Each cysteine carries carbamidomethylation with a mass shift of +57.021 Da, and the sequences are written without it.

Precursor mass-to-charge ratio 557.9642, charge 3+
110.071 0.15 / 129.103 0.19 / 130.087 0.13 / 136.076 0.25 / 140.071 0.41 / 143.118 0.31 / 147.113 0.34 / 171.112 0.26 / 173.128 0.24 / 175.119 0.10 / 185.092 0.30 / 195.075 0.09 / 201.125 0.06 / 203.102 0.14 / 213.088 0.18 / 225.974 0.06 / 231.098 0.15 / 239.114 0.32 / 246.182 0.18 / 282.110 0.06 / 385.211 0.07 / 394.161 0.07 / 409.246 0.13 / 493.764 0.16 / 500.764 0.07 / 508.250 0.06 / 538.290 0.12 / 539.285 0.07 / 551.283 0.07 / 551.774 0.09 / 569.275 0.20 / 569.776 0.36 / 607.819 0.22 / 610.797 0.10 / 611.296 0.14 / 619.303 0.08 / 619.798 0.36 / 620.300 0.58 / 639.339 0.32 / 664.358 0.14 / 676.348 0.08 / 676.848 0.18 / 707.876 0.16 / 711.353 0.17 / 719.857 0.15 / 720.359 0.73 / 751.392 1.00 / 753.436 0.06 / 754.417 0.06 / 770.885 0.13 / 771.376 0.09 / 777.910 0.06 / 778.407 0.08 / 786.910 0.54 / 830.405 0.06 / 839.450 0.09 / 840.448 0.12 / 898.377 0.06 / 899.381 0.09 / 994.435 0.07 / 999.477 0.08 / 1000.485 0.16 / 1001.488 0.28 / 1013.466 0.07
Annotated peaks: y_1 +R 175.119, y_7 830.405, y_8(2+) +R 493.764, y_9(2+) +D 551.283, y_10(2+) +I 607.819, y_11(2+) +L 664.358, y_12(2+) +S 707.876, y_13(2+) +S 751.392, y_14(2+) +A 786.910, b_2 +VA 171.112, y_14-18(2+) 777.910, y_14-17(2+) 778.407, b_13-17(2+) 676.348, a_2 143.118
First choice: VASSLIDRPAPNFER (confidence 99%)
Modified residues: none
Error: -1.9 ppm
Matched intensity: 27%
Neutral mass: 1670.871 Da
Order taken from the database: P9-E14
Probably mixed in: ETSLTHCSLTEYVK (3+, m/z 556.60): y_1 147.113, b_2 231.098, y_2 246.182, y_3 409.246, y_4 538.290, y_5 639.339, y_7 839.450, y_8 999.477

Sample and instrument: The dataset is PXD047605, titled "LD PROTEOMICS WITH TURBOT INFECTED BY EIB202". This one is from Scophthalmus maximus. The sample: material: liver lipid droplets; time: 48 hours post-injection; treatment: PBS injection (control). The proteins had been digested by trypsin. Acquisition details: instrument Q Exactive HF, fragmentation HCD.